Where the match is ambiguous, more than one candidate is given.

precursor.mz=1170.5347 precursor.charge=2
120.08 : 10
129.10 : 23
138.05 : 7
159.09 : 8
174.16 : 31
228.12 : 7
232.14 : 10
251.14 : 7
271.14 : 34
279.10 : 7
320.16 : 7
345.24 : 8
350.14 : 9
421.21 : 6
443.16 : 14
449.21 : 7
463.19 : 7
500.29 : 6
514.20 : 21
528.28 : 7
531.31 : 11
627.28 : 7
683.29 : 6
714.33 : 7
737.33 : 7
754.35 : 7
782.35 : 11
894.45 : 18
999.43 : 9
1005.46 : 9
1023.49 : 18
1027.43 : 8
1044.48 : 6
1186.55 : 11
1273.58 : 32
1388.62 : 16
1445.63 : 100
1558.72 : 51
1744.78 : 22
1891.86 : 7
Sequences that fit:
* VGYEFWLGDSYESFEWLGR, probability 0.99
Mods: none
Molecular formula: C112H146N24O32
Monoisotopic mass: 2339.0535 Da
Precursor mass error: +0.6 ppm
Share of listed intensity explained: 64%
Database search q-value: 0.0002
Order not shown by the fragments: V1-Y3, S13-E15, W16-L17, G18-R19
Annotated peaks: 120.08 Imm-F | 129.10 a2 | 159.09 Imm-W | 232.14 y2 | 320.16 b3 | 350.14 internal GYE | 421.21 a4 | 449.21 b4 | 531.31 y4 | 754.35 a6 | 782.35 b6 | 894.45 y7 | 1023.49 y8 | 1186.55 y9 | 1273.58 y10 | 1388.62 y11 | 1445.63 y12 | 1558.72 y13 | 1744.78 y14 | 1891.86 y15

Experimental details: Cleavage enzyme: trypsin.